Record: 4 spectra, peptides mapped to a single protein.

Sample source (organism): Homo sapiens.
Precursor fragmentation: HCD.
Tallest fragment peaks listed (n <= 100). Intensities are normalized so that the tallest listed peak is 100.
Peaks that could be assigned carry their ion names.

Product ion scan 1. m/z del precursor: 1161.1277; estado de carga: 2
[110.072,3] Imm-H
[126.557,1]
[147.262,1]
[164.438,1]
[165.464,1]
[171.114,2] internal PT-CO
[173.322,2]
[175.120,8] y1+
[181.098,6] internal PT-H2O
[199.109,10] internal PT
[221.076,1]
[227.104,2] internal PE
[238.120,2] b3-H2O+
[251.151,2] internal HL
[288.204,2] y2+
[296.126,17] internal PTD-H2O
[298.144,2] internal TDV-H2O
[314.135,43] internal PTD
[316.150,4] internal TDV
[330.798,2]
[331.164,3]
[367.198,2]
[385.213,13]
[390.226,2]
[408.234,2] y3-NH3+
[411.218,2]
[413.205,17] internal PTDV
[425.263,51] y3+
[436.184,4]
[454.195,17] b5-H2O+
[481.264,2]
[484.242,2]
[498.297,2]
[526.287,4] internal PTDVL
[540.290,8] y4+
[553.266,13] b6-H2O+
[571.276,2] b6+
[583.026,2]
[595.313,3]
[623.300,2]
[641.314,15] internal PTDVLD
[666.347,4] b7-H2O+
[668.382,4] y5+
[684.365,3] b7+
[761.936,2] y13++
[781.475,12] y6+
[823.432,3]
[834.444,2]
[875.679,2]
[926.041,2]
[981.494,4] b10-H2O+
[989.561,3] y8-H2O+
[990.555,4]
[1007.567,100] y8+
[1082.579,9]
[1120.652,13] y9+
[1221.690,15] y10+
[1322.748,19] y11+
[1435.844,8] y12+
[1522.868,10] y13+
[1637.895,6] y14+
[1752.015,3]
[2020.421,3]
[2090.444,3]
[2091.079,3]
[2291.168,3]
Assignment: SAPTDVLDSLTTIPELKDHLR [0.99]

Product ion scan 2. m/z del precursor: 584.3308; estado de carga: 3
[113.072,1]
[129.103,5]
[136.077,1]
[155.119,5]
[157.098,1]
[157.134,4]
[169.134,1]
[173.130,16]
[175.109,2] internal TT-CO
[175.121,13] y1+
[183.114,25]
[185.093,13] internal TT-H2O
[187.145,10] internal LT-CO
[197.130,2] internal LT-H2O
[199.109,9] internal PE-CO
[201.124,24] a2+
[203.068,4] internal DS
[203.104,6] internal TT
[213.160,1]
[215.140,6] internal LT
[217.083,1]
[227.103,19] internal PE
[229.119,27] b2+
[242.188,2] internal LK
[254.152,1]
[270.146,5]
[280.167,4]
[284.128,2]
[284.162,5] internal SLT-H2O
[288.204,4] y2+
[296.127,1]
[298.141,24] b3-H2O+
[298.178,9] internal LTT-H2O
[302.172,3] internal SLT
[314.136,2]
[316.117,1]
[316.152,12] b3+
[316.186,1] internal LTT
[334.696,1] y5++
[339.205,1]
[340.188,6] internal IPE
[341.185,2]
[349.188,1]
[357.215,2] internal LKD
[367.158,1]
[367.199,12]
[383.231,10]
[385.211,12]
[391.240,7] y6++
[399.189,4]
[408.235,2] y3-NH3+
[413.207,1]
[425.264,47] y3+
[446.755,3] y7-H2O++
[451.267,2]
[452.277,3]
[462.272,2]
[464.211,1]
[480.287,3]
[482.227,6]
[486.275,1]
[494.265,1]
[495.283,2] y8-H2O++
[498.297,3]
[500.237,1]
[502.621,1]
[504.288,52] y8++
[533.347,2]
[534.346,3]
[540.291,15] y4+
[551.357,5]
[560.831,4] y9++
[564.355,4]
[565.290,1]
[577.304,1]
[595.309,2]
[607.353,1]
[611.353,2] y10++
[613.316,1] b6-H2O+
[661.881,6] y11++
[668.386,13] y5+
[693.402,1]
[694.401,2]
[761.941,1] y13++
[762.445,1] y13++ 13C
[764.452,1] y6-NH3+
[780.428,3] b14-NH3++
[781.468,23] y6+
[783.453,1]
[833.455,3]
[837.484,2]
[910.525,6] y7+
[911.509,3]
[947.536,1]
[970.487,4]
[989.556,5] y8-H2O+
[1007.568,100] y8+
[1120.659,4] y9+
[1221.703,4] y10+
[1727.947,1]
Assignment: LDSLTTIPELKDHLR [0.99]

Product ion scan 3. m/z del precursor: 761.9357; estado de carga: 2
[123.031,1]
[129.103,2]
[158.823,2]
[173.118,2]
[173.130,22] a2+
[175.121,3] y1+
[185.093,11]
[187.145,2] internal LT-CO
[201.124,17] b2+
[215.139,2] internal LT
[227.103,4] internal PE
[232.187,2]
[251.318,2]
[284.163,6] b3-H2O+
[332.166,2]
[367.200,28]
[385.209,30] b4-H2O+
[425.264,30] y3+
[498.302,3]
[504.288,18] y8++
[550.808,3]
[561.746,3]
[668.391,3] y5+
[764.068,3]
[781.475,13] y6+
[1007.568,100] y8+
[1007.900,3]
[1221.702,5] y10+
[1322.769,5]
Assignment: SLTTIPELKDHLR [0.99]

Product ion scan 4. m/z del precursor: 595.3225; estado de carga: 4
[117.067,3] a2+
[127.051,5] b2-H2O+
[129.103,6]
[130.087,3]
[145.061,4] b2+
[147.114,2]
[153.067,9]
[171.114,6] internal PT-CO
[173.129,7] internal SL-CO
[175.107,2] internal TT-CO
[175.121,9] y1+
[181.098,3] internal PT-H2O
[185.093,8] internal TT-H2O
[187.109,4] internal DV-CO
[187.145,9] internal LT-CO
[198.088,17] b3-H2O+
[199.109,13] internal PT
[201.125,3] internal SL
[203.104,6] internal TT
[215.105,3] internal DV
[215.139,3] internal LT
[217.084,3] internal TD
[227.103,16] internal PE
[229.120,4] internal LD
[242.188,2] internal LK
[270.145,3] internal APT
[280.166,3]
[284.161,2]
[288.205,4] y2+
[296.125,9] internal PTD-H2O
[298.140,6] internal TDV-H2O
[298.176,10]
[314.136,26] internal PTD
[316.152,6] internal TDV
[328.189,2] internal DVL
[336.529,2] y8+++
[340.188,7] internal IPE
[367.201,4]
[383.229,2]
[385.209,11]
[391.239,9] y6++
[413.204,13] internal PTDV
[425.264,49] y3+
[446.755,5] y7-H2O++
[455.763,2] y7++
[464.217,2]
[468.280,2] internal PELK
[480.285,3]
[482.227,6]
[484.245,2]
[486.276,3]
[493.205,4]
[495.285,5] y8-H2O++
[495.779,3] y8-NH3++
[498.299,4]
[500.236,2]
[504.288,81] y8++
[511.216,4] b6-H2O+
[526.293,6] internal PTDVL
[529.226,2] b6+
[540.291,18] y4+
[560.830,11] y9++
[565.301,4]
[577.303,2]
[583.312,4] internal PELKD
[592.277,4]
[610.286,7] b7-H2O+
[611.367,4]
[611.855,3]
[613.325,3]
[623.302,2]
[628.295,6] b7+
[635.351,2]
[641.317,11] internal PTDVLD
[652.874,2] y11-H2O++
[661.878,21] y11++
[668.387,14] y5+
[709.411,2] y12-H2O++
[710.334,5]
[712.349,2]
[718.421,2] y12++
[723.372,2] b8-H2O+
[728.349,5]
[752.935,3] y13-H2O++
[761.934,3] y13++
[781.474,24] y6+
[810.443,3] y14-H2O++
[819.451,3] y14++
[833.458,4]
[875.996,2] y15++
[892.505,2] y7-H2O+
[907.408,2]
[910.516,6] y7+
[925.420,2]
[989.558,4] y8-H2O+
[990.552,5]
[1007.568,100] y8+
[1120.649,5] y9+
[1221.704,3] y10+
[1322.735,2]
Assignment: GSAPTDVLDSLTTIPELKDHLR [0.99]

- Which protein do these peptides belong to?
  Fermitin family homolog 3 (FERMT3, Q86UX7).

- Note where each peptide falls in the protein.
  GSAPTDVLDSLTTIPELKDHLR (336-357), SAPTDVLDSLTTIPELKDHLR (337-357), LDSLTTIPELKDHLR (343-357), SLTTIPELKDHLR (345-357).

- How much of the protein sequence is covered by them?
  That is 22 of 667 residues, so 3%.